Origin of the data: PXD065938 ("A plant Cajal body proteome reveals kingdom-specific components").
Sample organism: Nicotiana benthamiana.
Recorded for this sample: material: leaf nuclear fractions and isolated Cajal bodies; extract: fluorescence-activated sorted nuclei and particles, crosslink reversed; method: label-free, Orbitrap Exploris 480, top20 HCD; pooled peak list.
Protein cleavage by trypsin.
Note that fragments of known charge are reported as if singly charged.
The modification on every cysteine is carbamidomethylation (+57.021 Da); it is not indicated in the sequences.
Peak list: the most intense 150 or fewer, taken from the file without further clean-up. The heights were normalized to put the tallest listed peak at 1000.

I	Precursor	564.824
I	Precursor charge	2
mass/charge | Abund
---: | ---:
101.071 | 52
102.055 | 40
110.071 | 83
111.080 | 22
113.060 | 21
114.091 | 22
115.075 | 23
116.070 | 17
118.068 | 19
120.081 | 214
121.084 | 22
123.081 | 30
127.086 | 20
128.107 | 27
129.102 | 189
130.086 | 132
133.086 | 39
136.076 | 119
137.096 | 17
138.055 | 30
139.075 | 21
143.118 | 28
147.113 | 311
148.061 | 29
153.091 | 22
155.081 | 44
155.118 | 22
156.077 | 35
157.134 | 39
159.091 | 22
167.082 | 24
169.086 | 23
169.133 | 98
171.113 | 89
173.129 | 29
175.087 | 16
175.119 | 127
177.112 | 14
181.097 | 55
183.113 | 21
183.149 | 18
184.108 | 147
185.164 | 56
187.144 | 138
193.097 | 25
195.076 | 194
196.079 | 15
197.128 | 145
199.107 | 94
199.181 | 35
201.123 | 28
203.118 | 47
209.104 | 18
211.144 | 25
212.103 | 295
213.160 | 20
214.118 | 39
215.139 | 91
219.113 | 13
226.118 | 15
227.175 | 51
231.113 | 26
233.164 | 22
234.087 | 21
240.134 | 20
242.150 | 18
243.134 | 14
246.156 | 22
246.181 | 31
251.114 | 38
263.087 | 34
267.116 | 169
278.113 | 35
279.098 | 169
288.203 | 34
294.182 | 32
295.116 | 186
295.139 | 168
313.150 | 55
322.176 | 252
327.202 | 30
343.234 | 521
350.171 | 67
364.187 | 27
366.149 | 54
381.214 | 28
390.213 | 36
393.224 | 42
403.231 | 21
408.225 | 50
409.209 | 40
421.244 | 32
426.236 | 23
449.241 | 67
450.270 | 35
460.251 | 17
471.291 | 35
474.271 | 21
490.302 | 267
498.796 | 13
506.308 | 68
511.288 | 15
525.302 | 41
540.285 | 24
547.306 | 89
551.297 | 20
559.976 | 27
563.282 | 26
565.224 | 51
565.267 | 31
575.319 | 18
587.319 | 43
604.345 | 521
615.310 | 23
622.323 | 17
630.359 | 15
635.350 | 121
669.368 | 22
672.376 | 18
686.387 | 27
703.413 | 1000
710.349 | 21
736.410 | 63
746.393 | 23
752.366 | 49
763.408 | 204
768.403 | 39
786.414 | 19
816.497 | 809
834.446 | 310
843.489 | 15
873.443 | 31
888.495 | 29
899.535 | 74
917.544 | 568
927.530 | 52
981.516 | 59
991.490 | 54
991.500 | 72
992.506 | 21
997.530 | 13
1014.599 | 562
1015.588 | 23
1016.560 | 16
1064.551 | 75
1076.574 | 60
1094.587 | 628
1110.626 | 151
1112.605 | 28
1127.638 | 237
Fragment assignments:
m/z 147.113: y1
m/z 246.181: y2
m/z 343.234: y3
m/z 490.302: y4
m/z 604.345: y5
m/z 703.413: y6
m/z 816.497: y7
m/z 917.544: y8
m/z 1014.599: y9
m/z 212.103: b2
m/z 313.150: b3
m/z 426.236: b4
m/z 525.302: b5
m/z 786.414: b7
m/z 129.102: y1-H2O
m/z 130.086: y1-NH3
m/z 587.319: y5-NH3
m/z 686.387: y6-NH3
m/z 899.535: y8-H2O
m/z 450.270: y8-H2O^2+
m/z 498.796: y9-H2O^2+
m/z 195.076: b2-NH3
m/z 295.139: b3-H2O
m/z 408.225: b4-H2O
m/z 409.209: b4-NH3
m/z 622.323: b6-NH3
m/z 768.403: b7-H2O
m/z 184.108: a2
m/z 169.133: internal PV-CO
m/z 171.113: internal PT-CO
m/z 181.097: internal PT-H2O
m/z 185.164: internal LV-CO
m/z 187.144: internal TL-CO
m/z 197.128: internal PV
m/z 199.107: internal PT
m/z 213.160: internal LV
m/z 214.118: internal VN
m/z 215.139: internal TL
m/z 327.202: internal LVN
m/z 474.271: internal LVNF
m/z 120.081: imm. F
m/z 121.084: imm. F 13C
m/z 196.079: b2-NH3 13C
Putative peptide: NPTLVNFPVK
Chance of being right: 0.99
Alternative assignments: none found
Molecular formula: C53H85N13O14; Matched intensity: 56%; Bonds covered: 9 of 9; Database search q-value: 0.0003; Neutral mass: 1127.633 Da; Residues the ladder does not order: none